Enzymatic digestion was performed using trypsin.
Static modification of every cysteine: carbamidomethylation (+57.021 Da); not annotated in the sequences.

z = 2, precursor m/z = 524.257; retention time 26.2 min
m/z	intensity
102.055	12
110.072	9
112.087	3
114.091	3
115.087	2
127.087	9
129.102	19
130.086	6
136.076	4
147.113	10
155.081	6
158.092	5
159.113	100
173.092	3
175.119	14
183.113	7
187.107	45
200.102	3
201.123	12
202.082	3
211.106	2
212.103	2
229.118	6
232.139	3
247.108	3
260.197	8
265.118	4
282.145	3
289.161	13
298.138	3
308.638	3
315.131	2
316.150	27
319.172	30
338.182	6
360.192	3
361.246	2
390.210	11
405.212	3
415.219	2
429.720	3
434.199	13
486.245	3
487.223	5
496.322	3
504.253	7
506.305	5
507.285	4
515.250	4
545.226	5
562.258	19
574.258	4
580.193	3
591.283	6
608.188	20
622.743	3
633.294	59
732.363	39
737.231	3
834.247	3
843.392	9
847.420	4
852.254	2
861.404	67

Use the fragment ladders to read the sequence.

Charge 2+ and m/z 524.257 put the neutral mass of the precursor at 1046.499 Da.

y series (read from the C-terminus; start 19.018, water plus a proton):
y1 175.119: +156.101 = R
y3 319.172: +144.053 = perhaps G + S (order unknown)
y4 434.199: +115.027 = D
y5 562.258: +128.059 = Q
y6 633.294: +71.036 = A
y7 732.363: +99.069 = V
y8 861.404: +129.041 = E
Spacing between the final y ion and MH+: 186.10 = perhaps S + V (order unknown)

We read the b series from the N-terminus, starting from a proton (1.007):
b2 187.107: +186.100 = perhaps S + V (order unknown)
b3 316.150: +129.043 = E
b4 415.219: +99.069 = V

Putting the steps together: <gap 186.100>EVAQD<gap 144.053>R. This is not a full sequence.

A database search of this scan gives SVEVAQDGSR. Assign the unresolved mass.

The gap of 186.100 is SV, calculated 186.100.
The gap of 144.053 is GS, calculated 144.053.
Its calculated mass is 1046.499 Da, and the precursor gives 1046.499.

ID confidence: 99%
What each peak is:
175.119  y1
319.172  y3
434.199  y4
562.258  y5
633.294  y6
732.363  y7
861.404  y8
187.107  b2
316.150  b3
415.219  b4
158.092  y1-NH3
545.226  y5-NH3
308.638  y6-NH3^2+
843.392  y8-H2O
298.138  b3-H2O
159.113  a2
515.250  prec-H2O^2+
200.102  int. AQ
201.123  int. VE-CO
211.106  int. VE-H2O
229.118  int. VE
315.131  int. AQD
102.055  Imm-E
112.087  Imm-R-NH3